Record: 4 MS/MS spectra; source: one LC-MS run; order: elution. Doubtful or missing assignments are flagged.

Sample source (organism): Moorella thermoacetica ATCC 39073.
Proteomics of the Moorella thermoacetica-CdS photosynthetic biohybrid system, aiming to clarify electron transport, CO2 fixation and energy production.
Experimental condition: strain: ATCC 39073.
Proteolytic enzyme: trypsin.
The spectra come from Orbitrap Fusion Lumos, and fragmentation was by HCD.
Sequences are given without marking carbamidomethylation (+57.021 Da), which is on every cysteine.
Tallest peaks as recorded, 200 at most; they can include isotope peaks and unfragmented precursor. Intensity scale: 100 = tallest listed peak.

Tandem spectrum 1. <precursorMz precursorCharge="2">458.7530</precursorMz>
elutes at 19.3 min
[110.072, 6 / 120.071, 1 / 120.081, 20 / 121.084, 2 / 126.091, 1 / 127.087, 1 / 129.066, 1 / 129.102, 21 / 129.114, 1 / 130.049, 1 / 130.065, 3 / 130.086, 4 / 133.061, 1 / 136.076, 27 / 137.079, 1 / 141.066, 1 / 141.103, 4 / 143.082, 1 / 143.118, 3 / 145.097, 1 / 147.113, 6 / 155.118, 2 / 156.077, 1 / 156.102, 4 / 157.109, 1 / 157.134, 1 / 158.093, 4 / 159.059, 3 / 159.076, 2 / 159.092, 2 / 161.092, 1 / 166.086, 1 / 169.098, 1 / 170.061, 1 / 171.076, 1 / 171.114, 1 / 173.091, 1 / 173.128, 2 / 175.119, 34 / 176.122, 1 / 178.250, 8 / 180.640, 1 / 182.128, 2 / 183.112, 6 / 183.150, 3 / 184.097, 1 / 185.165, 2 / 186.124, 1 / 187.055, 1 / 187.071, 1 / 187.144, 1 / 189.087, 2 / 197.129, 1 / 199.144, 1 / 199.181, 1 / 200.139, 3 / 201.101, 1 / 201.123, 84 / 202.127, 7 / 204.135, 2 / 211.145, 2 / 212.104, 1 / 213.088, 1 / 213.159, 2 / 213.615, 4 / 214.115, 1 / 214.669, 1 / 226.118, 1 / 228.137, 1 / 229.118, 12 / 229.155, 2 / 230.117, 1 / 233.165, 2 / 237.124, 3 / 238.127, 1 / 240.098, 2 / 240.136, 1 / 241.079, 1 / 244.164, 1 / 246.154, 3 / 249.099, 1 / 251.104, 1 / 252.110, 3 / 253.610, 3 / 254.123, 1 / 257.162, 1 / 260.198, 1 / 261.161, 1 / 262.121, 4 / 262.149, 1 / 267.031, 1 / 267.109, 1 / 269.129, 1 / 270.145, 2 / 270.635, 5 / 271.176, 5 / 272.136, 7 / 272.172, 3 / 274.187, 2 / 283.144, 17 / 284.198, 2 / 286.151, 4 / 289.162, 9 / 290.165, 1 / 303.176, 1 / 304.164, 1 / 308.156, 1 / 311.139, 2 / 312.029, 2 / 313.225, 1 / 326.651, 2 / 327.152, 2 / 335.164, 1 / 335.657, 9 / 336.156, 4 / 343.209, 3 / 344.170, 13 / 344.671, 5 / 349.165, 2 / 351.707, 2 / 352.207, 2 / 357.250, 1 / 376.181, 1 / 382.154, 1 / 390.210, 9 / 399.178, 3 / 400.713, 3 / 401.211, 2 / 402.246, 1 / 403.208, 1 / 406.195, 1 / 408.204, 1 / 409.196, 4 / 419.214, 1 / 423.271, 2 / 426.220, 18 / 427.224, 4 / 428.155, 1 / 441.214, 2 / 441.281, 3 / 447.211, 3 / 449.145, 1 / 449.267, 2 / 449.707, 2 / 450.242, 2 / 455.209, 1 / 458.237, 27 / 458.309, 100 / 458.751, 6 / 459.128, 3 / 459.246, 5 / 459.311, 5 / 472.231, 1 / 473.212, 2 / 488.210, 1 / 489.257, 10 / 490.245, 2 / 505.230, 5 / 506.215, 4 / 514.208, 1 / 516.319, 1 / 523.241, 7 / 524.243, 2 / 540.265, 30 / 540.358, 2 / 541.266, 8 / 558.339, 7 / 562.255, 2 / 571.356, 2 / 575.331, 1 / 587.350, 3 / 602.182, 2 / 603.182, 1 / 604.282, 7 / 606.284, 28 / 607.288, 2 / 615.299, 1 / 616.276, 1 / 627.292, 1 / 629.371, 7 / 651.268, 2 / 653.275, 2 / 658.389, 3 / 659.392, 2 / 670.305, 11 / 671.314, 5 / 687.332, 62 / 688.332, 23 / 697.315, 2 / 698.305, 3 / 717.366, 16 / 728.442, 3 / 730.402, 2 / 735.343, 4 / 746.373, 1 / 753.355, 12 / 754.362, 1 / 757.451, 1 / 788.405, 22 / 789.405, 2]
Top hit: KALDWQR
Confidence: 0.99
Peak annotations: y1 = 175.119, y2 = 303.176, y3 = 489.257, y4 = 604.282, y5 = 717.366, y6 = 788.405, b2 = 200.139, b3 = 313.225, y1-H2O = 157.109, y1-NH3 = 158.093, y2-NH3 = 286.151, y3-NH3 = 472.231, b2-H2O = 182.128, b2-NH3 = 183.112, precursor-NH3^2+ = 450.242, precursor^2+ = 458.751, imm(R) = 129.114, imm(W) = 159.092, y1 13C = 176.122, y6 13C = 789.405
Looks chimeric with: TAHHPAVAALEVR [z=3] - b2 = 173.091, y2 = 274.187, b4 = 447.211, y5 = 587.350, b6 = 615.299, y6 = 658.389, y7 = 757.451

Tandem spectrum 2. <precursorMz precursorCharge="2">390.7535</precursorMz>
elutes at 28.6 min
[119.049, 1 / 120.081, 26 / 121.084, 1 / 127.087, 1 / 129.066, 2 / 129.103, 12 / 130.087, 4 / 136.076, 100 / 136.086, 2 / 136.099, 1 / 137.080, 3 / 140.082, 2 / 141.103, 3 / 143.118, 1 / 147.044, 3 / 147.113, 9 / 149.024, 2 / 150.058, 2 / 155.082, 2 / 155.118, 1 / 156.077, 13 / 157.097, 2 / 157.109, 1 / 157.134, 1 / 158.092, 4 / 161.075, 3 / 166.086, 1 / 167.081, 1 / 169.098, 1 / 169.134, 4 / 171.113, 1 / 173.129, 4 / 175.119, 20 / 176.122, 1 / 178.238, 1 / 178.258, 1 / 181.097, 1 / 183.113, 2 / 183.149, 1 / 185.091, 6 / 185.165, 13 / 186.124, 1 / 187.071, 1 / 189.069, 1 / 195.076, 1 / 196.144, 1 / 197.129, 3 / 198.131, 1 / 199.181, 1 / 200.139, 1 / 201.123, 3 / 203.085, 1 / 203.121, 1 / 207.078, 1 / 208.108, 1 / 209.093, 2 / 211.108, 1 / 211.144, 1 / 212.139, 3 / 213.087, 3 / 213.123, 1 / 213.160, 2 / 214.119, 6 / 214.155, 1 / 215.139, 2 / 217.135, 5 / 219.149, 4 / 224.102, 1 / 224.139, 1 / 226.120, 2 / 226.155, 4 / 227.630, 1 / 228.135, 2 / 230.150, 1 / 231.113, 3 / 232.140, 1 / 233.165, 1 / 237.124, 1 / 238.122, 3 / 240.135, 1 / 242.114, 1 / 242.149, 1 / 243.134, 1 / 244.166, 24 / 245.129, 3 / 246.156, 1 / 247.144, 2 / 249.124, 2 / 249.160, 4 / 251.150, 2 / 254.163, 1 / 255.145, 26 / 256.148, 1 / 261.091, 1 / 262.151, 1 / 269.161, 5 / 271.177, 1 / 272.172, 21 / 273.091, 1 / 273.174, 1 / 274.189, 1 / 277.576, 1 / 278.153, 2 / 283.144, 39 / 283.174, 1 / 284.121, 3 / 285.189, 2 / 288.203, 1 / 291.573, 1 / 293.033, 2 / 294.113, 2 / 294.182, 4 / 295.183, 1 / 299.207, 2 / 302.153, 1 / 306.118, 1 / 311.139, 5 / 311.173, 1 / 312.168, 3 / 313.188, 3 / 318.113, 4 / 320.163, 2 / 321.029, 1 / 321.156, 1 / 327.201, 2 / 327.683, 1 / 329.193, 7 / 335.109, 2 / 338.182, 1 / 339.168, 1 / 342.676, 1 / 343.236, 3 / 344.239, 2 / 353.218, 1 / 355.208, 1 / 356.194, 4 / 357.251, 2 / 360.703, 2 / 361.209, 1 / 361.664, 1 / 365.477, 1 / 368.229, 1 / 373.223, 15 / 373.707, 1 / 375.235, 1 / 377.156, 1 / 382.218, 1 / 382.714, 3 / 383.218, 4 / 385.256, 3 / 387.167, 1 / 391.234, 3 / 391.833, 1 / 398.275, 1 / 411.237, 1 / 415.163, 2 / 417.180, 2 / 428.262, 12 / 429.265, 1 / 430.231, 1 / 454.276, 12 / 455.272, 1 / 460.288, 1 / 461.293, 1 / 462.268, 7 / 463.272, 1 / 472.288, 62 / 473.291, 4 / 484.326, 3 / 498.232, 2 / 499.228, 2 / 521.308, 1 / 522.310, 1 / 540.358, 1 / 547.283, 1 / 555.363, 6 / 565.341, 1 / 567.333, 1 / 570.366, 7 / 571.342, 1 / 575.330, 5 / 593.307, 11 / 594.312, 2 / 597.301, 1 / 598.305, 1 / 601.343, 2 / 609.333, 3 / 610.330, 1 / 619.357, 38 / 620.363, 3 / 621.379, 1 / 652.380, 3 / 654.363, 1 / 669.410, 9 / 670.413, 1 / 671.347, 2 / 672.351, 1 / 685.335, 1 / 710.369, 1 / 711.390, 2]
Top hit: QVVPPLK
Confidence: 0.70
Runners-up: other, probability 0.30
Peak annotations: y1 = 147.113, y3 = 357.251, b2 = 228.135, b3 = 327.201, b5 = 521.308, y1-H2O = 129.103, y1-NH3 = 130.087, b2-NH3 = 211.108, a2 = 200.139, a3 = 299.207

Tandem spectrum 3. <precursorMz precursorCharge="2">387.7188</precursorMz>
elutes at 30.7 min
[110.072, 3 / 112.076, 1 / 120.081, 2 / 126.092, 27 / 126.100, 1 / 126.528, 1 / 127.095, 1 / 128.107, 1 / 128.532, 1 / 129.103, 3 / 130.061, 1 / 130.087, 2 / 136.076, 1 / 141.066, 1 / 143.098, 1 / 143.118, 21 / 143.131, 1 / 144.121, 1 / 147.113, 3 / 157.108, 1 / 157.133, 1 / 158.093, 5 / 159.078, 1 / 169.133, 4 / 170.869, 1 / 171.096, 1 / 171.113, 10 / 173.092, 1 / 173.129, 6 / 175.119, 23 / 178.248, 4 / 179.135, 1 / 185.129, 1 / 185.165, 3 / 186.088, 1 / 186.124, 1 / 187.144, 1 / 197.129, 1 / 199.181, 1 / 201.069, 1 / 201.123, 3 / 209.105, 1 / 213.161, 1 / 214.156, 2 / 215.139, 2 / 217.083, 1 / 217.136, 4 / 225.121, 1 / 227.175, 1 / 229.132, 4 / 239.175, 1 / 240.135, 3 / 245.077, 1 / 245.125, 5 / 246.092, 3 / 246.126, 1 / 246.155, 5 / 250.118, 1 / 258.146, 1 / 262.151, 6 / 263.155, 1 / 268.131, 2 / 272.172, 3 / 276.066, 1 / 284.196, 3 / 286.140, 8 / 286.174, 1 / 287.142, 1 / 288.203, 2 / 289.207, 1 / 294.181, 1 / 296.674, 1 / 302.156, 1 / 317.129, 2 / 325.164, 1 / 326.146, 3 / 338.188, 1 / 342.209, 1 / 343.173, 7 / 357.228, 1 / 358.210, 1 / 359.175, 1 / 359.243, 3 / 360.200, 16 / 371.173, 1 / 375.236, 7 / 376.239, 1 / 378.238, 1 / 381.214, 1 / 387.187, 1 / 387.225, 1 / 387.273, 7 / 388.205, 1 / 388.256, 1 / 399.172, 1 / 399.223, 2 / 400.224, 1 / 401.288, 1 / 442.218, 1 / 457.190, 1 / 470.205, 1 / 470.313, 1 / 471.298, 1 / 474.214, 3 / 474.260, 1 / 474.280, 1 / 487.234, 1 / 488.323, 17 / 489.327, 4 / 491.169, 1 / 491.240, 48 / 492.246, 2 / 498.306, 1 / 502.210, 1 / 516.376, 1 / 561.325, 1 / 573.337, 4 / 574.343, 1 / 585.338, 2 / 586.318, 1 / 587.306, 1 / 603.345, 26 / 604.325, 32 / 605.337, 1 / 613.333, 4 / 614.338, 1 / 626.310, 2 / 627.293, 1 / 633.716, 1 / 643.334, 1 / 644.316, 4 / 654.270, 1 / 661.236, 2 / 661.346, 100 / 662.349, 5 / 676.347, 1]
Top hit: LGLMNAR
Confidence: 0.99
Peak annotations: y1 = 175.119, y2 = 246.155, y3 = 360.200, y4 = 491.240, y5 = 604.325, y6 = 661.346, b2 = 171.113, b3 = 284.196, y1-H2O = 157.108, y1-NH3 = 158.093, y2-NH3 = 229.132, y3-NH3 = 343.173, y4-NH3 = 474.214, y6-NH3 = 644.316, a2 = 143.118, int(NA) = 186.088, int(MN) = 246.092, int(GLM) = 302.156, int(MNA) = 317.129, int(LMN) = 359.175, a2 13C = 144.121, y4 13C = 492.246, y6 13C = 662.349

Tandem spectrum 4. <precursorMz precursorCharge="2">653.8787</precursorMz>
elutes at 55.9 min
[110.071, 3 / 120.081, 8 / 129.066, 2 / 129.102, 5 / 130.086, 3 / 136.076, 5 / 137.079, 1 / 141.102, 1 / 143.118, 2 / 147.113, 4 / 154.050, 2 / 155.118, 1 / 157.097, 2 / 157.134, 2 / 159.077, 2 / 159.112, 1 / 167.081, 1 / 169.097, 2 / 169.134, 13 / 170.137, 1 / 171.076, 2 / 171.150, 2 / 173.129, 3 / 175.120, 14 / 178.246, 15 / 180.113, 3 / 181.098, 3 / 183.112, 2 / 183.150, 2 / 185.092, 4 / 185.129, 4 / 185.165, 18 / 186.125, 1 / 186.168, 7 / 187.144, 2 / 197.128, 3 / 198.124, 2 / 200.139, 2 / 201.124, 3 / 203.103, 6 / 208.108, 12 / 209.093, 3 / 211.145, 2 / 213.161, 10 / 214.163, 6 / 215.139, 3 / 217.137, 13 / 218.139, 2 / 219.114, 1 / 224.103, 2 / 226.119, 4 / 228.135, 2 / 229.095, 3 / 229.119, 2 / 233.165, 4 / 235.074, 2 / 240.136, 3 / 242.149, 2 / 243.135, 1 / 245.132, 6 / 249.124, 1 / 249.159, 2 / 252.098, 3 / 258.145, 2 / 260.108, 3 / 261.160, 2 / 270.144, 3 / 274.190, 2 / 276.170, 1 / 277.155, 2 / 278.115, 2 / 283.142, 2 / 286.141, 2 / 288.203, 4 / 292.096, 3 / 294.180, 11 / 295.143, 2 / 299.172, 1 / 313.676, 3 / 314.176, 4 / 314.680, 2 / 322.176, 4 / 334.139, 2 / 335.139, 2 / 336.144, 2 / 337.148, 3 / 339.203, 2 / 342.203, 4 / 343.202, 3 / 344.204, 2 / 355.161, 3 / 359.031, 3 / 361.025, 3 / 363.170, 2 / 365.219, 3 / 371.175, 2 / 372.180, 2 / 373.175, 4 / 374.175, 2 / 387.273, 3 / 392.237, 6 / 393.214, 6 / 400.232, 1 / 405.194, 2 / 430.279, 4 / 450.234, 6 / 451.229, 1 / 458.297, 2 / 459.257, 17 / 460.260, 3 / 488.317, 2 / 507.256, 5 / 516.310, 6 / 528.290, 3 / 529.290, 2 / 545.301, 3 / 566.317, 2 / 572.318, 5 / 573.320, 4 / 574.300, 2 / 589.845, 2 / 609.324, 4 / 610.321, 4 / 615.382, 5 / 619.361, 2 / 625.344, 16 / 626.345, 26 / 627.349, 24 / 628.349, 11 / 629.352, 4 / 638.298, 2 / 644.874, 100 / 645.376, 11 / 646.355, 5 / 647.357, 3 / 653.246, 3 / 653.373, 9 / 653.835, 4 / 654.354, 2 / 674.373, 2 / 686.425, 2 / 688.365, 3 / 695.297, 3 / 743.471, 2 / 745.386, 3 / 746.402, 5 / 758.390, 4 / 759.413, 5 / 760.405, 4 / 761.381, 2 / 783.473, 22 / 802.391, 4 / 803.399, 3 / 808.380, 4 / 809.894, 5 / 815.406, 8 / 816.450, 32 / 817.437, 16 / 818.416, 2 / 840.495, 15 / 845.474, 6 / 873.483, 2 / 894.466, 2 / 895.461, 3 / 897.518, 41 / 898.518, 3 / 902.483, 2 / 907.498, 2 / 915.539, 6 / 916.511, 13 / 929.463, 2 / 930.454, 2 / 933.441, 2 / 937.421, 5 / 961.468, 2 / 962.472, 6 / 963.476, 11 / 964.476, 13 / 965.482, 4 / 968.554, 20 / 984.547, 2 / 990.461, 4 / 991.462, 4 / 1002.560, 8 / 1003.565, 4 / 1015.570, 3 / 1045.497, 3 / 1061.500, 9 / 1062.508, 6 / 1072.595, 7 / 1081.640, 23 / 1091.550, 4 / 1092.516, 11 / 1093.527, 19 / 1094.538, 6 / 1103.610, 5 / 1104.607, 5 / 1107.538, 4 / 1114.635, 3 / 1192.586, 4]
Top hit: QPLAGGPAVELVR
Confidence: 0.99
Peak annotations: y1 = 175.120, y2 = 274.190, y3 = 387.273, y4 = 516.310, y5 = 615.382, y6 = 686.425, y7 = 783.473, y7^2+ = 392.237, y8 = 840.495, y9 = 897.518, y10 = 968.554, y11 = 1081.640, y12^2+ = 589.845, b2 = 226.119, b3 = 339.203, b2-H2O = 208.108, b2-NH3 = 209.093, b3-NH3 = 322.176, b4-NH3 = 393.214, b5-NH3 = 450.234, b6-NH3 = 507.256, b10-H2O = 902.483, b11-H2O = 1015.570, b12-H2O = 1114.635, a2 = 198.124, precursor-H2O^2+ = 644.874, int(LAG) = 242.149, int(AGGP) = 283.142, int(LAGG) = 299.172, int(VEL) = 342.203, precursor-H2O^2+ 13C = 645.376, y9 13C = 898.518
Looks chimeric with: SM(ox)GVAVEELVTR [z=2] - b2 = 235.074, b3 = 292.096, y4 = 488.317, y6 = 746.402, y7 = 845.474, y8 = 916.511, y10 = 1072.595